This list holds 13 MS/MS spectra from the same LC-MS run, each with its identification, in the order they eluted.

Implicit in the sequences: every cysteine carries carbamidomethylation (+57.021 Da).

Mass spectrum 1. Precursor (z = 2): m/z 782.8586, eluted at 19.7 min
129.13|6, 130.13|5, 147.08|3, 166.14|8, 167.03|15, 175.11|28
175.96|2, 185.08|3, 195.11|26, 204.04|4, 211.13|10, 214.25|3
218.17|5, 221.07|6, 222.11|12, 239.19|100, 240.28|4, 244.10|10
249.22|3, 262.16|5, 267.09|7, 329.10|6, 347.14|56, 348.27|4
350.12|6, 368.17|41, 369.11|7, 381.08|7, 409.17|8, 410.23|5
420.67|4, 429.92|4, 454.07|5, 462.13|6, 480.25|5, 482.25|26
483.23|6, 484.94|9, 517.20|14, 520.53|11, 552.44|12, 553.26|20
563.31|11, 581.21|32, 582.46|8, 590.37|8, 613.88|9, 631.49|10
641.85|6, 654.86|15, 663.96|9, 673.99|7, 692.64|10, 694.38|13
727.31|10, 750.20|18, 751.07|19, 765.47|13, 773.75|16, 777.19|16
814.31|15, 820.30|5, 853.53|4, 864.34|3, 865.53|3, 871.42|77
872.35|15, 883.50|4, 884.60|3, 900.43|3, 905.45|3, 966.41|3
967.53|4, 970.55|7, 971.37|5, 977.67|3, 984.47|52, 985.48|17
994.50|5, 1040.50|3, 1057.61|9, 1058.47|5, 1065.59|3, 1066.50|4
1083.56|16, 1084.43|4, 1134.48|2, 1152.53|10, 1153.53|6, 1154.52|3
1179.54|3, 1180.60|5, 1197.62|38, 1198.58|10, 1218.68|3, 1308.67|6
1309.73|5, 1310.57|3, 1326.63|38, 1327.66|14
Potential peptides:
- THENVIGSHQDGDR [0.99]
Fragment ions: {"b2": 239.19, "y8": 871.42, "y3": 347.14, "y9": 984.47, "b3": 368.17, "y12": 1326.63, "y11": 1197.62, "b5": 581.21, "y1": 175.11, "b4": 482.25, "a5": 553.26, "y9 M+1": 985.48, "p-18^2": 773.75, "y10": 1083.56, "y7": 814.31, "y8 M+1": 872.35, "y12-18^2": 654.86, "y12 M+1": 1327.66, "b6": 694.38, "b2-17": 222.11, "b10^2": 552.44, "b5-18": 563.31, "a2": 211.13, "y6": 727.31, "y11 M+1": 1198.58, "y12^2": 663.96, "y5": 590.37, "b3 M+1": 369.11, "y3-18": 329.10, "y12-18": 1308.67, "b2-18": 221.07, "b3-18": 350.12, "b4 M+1": 483.23, "y4": 462.13, "y11-17": 1180.60, "y12-18 M+1": 1309.73, "y10-17": 1066.50, "y9-17": 967.53, "y10 M+1": 1084.43, "b11": 1218.68, "y9-18": 966.41, "y10-18": 1065.59, "y11-18": 1179.54}

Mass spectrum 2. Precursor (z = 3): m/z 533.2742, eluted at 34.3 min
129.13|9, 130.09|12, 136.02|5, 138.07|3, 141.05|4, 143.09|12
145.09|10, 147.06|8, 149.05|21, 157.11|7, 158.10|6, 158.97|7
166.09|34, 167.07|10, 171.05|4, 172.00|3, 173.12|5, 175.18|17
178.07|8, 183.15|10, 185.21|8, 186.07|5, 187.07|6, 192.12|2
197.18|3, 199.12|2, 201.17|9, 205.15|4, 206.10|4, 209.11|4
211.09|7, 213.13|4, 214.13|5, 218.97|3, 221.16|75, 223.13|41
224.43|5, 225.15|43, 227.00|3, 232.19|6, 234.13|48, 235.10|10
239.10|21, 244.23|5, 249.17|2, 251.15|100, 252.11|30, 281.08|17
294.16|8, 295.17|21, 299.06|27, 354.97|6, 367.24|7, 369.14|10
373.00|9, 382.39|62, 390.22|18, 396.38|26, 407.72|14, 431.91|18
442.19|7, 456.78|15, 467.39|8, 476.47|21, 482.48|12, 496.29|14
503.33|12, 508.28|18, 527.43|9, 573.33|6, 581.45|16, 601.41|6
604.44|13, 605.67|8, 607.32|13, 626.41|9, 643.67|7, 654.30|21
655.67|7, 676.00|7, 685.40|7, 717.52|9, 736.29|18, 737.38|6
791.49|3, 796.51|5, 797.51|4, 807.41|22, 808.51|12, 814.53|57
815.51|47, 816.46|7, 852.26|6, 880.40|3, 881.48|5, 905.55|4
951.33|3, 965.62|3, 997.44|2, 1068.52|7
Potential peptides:
- DDGRPLHAEVGYIR [0.90]
Fragment ions: {"b7^2": 396.38, "y7": 807.41, "b6": 654.30, "y4": 508.28, "y6": 736.29, "y1": 175.18, "y12^3": 456.78, "b9^2": 496.29, "y5": 607.32, "y7 M+1": 808.51, "p-18^3": 527.43, "y1-18": 157.11, "y6 M+1": 737.38, "Imm-Y": 136.02, "b2-18": 213.13, "b7": 791.49}

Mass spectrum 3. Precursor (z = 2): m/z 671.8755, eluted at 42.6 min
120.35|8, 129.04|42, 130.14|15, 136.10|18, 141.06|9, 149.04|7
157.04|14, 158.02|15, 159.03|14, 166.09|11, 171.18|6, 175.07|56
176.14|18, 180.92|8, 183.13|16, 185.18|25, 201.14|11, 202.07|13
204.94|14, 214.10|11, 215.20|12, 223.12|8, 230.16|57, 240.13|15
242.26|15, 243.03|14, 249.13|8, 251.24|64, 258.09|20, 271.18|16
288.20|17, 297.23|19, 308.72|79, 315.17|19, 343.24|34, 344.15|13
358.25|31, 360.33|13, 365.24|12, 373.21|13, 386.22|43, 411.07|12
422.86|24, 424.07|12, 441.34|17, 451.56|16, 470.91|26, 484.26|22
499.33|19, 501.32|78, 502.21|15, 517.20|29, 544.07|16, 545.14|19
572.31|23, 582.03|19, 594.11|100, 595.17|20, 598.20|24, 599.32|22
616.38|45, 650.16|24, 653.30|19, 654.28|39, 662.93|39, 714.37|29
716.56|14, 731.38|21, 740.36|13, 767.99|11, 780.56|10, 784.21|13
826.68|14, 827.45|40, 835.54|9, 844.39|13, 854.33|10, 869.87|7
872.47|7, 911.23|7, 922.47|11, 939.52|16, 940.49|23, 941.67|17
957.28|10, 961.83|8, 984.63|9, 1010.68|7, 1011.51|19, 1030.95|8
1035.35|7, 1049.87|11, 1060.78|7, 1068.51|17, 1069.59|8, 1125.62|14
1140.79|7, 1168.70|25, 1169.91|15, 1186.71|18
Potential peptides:
- GVTGALIDDGRLR [0.99]
Fragment ions: {"y11^2": 594.11, "y4": 501.32, "a3": 230.16, "y1": 175.07, "y5": 616.38, "b5": 386.22, "a2": 129.04, "y7-17": 827.45, "p-18^2": 662.93, "a5": 358.25, "y6-17": 714.37, "b12": 1168.70, "y7^2": 422.86, "y8-17": 940.49, "y6": 731.38, "b3": 258.09, "b4-18": 297.23, "b4": 315.17, "b6": 499.33, "y11": 1186.71, "y2": 288.20, "y8-17 M+1": 941.67, "y2-17": 271.18, "y8-18": 939.52, "b3-18": 240.13, "y4 M+1": 502.21, "b2": 157.04, "y7": 844.39, "y9-18": 1010.68, "a12": 1140.79}

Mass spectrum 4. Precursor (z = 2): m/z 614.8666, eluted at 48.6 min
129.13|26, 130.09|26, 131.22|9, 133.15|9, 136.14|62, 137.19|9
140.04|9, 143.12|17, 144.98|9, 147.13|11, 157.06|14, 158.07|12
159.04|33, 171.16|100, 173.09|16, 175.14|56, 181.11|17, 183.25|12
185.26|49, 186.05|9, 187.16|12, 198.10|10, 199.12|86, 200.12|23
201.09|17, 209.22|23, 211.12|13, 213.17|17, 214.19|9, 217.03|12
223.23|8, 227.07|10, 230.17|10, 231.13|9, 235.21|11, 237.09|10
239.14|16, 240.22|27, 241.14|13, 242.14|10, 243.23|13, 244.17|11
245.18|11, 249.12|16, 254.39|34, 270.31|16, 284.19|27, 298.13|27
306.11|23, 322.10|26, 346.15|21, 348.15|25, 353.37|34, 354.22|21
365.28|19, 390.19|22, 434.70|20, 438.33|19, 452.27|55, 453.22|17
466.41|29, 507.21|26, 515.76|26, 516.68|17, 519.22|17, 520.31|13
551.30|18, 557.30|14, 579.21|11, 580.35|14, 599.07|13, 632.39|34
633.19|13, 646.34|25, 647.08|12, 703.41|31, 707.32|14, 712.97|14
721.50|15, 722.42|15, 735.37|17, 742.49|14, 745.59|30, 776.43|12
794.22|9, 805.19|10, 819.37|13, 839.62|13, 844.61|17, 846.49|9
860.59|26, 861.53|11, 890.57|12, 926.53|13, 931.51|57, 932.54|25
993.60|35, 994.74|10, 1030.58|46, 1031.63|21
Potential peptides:
- VVVADLLESKR [0.99]
Fragment ions: {"a2": 171.16, "b2": 199.12, "y8": 931.51, "y1": 175.14, "y9": 1030.58, "y5": 632.39, "y6": 745.59, "b3": 298.13, "y7": 860.59, "y8 M+1": 932.54, "y3": 390.19, "y9 M+1": 1031.63, "b2-18": 181.11, "y4": 519.22, "a3": 270.31, "b9": 926.53, "y5 M+1": 633.19, "y7 M+1": 861.53}

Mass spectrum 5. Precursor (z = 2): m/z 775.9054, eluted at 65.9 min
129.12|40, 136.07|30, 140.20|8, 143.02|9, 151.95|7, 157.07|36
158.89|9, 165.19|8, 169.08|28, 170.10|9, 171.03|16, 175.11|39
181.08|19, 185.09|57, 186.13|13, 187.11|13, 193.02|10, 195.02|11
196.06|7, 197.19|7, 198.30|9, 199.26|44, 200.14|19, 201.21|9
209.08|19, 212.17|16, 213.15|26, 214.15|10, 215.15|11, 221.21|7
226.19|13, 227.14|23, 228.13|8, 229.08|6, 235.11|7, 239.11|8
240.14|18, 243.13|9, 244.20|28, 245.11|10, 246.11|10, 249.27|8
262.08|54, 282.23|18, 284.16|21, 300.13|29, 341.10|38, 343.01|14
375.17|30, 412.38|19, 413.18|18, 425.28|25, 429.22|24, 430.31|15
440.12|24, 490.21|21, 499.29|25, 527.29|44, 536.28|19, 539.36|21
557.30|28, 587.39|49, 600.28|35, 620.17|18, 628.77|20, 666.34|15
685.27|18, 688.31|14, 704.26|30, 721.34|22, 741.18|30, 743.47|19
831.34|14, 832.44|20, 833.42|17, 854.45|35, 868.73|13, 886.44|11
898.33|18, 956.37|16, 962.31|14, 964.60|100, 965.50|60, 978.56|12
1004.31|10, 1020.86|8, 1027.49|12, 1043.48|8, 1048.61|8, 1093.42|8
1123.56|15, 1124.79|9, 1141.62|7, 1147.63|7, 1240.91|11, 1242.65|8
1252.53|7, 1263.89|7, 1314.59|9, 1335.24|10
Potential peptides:
- LLNM[Oxidation]VPYFQANPK [0.98]
Fragment ions: {"y8": 964.60, "y8 M+1": 965.50, "b5": 587.39, "a2": 199.26, "y1-18": 129.12, "b3": 341.10, "Imm-Y": 136.07, "y6": 704.26, "y2": 244.20, "y5": 557.30, "y4": 429.22, "b2": 227.14, "y5-18": 539.36, "b2-18": 209.08, "b6-18": 666.34, "y2-18": 226.19}

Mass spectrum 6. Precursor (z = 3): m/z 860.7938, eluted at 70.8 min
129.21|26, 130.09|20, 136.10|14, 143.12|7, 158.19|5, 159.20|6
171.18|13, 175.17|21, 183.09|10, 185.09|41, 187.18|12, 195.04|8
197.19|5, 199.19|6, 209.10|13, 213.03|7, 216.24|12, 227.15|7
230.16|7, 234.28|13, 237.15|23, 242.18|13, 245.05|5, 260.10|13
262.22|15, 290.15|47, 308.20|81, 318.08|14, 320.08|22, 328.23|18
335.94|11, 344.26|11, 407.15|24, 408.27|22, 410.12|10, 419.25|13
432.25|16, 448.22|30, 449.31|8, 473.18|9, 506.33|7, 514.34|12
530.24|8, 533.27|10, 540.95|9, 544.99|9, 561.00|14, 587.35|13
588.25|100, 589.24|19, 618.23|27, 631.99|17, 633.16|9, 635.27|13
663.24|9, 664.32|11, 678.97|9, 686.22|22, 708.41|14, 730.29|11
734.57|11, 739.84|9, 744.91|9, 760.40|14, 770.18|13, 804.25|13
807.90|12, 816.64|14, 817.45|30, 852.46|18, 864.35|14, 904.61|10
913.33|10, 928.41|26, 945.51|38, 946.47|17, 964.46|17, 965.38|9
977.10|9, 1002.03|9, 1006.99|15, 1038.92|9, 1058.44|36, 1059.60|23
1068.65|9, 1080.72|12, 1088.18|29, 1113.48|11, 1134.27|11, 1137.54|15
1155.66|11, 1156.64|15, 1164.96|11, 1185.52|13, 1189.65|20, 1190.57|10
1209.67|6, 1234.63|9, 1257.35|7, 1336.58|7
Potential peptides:
- GIHVVEYDEAALKDVSGHVITLSK [0.99]
Fragment ions: {"b3": 308.20, "b3-18": 290.15, "b20-18^2 or b20-17^2": 1058.44, "y4": 448.22, "b4": 407.15, "y11-18 or y21^2": 1137.54, "Imm-Y": 136.10, "b6": 635.27, "y15^2": 770.18, "b2": 171.18, "y2": 234.28, "b10": 1113.48, "y11": 1155.66, "y14^2": 734.57, "b8": 913.33, "y4 M+1": 449.31, "a2": 143.12, "b5": 506.33}

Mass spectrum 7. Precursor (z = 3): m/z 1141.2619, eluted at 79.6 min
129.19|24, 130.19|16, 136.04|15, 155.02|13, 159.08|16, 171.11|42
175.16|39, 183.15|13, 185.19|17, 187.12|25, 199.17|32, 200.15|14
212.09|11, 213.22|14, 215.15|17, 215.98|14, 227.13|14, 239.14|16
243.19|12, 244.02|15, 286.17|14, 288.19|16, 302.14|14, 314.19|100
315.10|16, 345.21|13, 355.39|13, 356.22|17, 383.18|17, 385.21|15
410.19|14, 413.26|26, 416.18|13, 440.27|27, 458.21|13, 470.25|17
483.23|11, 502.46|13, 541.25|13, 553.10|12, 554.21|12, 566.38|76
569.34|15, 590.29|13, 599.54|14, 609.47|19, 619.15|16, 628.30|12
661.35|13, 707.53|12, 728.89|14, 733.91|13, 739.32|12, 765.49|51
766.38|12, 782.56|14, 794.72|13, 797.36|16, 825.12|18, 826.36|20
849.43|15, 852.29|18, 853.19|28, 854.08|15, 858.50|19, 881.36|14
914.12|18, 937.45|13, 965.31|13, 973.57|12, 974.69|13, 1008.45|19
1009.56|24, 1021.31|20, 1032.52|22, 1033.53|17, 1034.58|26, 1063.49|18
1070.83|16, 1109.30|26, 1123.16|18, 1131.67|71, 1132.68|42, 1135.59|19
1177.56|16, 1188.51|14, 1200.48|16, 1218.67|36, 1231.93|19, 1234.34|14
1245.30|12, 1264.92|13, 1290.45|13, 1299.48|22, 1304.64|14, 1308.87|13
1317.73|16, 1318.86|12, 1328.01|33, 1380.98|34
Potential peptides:
- VVDVSGPNGPTTASVSTGHLLDVSPPGDGVIAHLR [0.99]
Fragment ions: {"b3": 314.19, "y11^2": 566.38, "y11": 1131.67, "y7": 765.49, "a2": 171.11, "y11 M+1": 1132.68, "y1": 175.16, "y12": 1218.67, "y27^2": 1328.01, "b2": 199.17, "y10": 1034.58, "b4": 413.26, "y26^2": 1299.48, "y20^2": 1021.31, "y5": 609.47, "p-18^3": 1135.59, "y21^2": 1070.83, "b13-18": 1177.56, "y2": 288.19, "y13": 1317.73, "a3": 286.17, "y9": 937.45, "y7 M+1": 766.38, "y13 M+1": 1318.86}

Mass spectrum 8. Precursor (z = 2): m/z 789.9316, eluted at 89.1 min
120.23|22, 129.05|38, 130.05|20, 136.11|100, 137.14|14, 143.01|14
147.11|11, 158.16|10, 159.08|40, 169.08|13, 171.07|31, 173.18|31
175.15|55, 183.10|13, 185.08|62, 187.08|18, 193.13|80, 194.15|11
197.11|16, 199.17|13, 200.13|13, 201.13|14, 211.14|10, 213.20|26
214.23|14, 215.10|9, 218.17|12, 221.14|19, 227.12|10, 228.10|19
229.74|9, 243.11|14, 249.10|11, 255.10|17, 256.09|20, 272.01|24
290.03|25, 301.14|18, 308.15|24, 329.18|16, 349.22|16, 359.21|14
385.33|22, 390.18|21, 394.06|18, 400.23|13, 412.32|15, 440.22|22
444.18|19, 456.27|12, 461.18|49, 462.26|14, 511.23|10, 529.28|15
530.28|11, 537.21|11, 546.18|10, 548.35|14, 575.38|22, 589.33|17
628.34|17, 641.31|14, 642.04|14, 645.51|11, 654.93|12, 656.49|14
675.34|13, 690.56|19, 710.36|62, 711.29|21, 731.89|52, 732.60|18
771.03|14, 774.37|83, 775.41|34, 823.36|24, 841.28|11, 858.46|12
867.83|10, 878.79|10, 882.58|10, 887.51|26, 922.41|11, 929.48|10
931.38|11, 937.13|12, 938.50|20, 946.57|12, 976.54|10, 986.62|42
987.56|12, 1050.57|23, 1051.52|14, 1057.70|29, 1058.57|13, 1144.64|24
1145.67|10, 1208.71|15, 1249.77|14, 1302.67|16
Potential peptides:
- VLGTSAYIPELLM[Oxidation]R [0.99]
Fragment ions: {"Imm-Y": 136.11, "y6": 774.37, "a2": 185.08, "y1": 175.15, "y6 M+1": 775.41, "b2": 213.20, "y7": 887.51, "b11": 1144.64, "y8": 1050.57, "b5-18": 440.22, "y10": 1208.71, "b6": 529.28, "y4": 548.35, "y8 M+1": 1051.52, "b6-18": 511.23, "b11 M+1": 1145.67}

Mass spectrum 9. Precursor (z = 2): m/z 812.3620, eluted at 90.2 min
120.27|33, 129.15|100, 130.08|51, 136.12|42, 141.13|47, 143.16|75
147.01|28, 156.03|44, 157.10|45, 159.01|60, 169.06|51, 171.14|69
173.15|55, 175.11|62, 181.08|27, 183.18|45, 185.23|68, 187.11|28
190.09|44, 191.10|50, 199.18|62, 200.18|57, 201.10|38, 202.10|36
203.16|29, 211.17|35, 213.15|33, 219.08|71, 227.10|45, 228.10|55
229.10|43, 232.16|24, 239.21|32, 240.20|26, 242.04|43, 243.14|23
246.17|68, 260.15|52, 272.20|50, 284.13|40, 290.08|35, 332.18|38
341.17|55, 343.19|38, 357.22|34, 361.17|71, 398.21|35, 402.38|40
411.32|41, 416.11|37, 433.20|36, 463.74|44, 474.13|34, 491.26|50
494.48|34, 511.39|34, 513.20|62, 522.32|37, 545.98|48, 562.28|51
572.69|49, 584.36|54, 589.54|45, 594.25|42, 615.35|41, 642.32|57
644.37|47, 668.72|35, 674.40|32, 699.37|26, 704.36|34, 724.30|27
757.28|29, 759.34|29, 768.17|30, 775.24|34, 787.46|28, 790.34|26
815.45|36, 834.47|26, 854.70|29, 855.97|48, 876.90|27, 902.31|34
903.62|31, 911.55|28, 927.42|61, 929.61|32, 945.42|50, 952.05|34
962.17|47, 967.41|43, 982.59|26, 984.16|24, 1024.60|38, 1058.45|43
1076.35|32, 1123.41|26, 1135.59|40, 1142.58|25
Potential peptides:
- GLTGSDIDDAIM[Oxidation]AASNG [0.99]
Fragment ions: {"a2": 143.16, "b2": 171.14, "b3": 272.20, "b10": 945.42, "b7": 644.37, "y2": 190.09, "b11": 1058.45, "b5": 416.11, "b8": 759.34}

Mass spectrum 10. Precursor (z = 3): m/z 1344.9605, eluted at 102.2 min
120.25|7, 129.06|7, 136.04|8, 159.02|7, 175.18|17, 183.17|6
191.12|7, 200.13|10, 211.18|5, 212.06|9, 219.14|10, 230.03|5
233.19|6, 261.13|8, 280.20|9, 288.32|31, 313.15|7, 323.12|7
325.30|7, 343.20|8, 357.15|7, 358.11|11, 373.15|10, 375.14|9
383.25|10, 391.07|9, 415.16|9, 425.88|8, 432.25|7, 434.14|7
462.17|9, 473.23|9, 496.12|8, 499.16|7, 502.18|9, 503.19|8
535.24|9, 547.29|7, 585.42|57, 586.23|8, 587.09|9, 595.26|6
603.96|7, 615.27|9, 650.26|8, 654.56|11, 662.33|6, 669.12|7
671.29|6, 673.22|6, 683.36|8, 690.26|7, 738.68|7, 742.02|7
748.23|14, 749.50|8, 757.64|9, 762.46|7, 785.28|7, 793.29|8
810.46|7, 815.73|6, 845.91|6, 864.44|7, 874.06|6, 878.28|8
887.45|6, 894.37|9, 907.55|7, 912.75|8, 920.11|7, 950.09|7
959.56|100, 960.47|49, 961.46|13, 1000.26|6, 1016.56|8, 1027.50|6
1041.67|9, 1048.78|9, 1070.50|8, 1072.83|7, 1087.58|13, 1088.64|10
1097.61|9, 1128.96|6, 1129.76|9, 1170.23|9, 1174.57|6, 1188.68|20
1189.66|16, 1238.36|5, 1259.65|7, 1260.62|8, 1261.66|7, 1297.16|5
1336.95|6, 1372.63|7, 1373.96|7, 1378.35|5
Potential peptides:
- FAGDSGDGMQLTGDRFTSEAALFGNDLATQPNYPAEIR [0.90]
Fragment ions: {"y8": 959.56, "y5": 585.42, "y8 M+1": 960.47, "y2": 288.32, "y10": 1188.68, "y1": 175.18, "y9": 1087.58, "y9 M+1": 1088.64, "b4-18": 373.15, "b2": 219.14, "b6": 535.24, "b4": 391.07, "y5 M+1": 586.23, "Imm-Y": 136.04, "b7": 650.26, "y11": 1259.65, "a2": 191.12}

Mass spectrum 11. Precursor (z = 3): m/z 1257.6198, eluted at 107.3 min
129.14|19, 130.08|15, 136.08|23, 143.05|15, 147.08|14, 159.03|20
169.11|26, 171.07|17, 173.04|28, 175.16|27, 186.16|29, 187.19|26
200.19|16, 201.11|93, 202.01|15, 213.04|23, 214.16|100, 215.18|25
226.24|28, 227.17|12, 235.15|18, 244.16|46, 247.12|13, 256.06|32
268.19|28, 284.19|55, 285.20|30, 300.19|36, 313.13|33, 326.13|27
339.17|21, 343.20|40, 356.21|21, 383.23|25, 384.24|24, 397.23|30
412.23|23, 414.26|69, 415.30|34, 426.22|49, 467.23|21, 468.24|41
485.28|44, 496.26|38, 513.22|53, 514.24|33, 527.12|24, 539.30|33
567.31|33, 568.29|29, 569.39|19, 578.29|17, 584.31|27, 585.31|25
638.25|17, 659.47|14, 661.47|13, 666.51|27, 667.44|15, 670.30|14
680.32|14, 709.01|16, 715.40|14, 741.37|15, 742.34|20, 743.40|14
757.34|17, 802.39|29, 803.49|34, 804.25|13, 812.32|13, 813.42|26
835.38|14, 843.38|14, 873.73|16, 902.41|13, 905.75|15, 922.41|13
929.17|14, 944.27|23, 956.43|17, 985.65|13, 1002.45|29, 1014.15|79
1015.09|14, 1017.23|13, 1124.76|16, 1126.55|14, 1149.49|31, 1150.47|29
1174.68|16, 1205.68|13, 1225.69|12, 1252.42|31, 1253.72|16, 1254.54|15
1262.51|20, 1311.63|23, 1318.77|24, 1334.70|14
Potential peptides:
- AEVNVAPDAPWVFETTLADPQWAIFTVSSTTHGGR [0.90]
Fragment ions: {"y2-18": 214.16, "b2": 201.11, "b19^2": 1014.15, "b4": 414.26, "b5": 513.22, "y4": 426.22, "a5": 485.28, "b5-17": 496.26, "b3": 300.19, "b6-17": 567.31, "y11": 1149.49, "y10": 1002.45, "y8": 802.39, "a2": 173.04, "b6": 584.31, "y1": 175.16, "b24^2 or y24^2": 1311.63, "y12": 1262.51, "Imm-W": 159.03, "b18^2": 956.43, "b21^2": 1126.55, "y7": 715.40}

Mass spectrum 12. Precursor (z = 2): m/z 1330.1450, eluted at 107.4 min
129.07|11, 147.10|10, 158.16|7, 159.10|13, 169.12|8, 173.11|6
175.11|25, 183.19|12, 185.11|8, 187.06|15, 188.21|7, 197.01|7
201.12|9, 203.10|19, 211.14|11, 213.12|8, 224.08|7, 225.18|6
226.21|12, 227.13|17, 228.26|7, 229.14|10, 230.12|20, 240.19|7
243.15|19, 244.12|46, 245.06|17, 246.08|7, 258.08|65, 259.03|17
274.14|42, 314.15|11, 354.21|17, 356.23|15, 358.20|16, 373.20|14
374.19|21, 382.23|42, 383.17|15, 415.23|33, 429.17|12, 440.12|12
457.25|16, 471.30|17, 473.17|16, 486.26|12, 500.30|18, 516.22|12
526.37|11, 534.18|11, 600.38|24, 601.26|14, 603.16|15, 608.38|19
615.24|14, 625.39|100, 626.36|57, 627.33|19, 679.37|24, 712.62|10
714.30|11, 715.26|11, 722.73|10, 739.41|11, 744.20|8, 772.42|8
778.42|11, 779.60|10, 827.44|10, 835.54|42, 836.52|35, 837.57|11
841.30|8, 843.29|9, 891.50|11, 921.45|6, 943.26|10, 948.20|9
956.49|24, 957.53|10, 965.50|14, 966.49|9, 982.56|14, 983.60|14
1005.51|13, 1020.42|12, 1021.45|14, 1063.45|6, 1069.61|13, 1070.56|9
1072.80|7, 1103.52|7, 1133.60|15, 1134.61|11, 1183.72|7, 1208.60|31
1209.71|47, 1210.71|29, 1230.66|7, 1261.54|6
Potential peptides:
- AWIEFAEDNNGGFPEFPLPLGNPK [0.90]
Fragment ions: {"y6": 625.39, "b2": 258.08, "y2": 244.12, "y8": 835.54, "y4": 415.23, "y11": 1208.60, "a2": 230.12, "y6-17": 608.38, "b4": 500.30, "y2-17": 227.13, "y3": 358.20, "y9": 982.56, "y9-17": 965.50, "Imm-W": 159.10, "y1-18": 129.07, "y1": 147.10, "y9-17 M+1": 966.49, "b11-17": 1230.66, "b2-18": 240.19}

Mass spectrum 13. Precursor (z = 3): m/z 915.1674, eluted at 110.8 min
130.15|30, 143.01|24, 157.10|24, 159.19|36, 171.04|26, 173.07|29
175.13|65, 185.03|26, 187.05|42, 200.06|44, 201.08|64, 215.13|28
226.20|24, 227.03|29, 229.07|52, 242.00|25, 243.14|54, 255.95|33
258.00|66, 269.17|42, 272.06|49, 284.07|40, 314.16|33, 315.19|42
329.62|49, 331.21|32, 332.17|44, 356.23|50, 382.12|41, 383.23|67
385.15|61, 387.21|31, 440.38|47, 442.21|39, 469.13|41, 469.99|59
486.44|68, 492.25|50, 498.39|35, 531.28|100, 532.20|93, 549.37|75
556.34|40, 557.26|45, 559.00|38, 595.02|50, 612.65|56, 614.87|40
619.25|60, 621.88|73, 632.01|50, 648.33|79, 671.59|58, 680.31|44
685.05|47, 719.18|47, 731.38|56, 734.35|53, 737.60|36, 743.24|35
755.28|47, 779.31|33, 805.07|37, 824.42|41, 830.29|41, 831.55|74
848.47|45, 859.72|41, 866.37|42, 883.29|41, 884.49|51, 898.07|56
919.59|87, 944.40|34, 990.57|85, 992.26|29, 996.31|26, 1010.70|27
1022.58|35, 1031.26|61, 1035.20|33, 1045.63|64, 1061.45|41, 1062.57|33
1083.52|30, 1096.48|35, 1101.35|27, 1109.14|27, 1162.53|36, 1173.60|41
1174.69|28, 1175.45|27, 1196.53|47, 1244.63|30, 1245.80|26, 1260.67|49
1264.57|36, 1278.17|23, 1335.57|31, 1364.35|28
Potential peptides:
- LEAVLADATPSVVLTTTAAAEAVGAFVR [0.99]
Fragment ions: {"y5-18 or y11^2": 531.28, "y9": 919.59, "y10": 990.57, "y6": 648.33, "y5": 549.37, "y1": 175.13, "b2": 243.14, "b9": 884.49, "y4": 492.25, "y8": 848.47, "y11": 1061.45, "y12 or b25^2": 1162.53, "b3": 314.16, "y11 M+1": 1062.57, "a2": 215.13, "y1-18": 157.10}

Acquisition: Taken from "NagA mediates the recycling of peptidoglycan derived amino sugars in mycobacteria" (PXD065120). The sample was prepared from Mycolicibacterium smegmatis. The sample: material: whole cells; medium: Middlebrook 7H9; time: mid-exponential phase (OD600 0.8); genotype: nagA deletion mutant. Digestion of the proteins employed trypsin. Tandem mass spectra were obtained on Orbitrap Fusion. The fragment scans are low resolution (about ±0.5 m/z).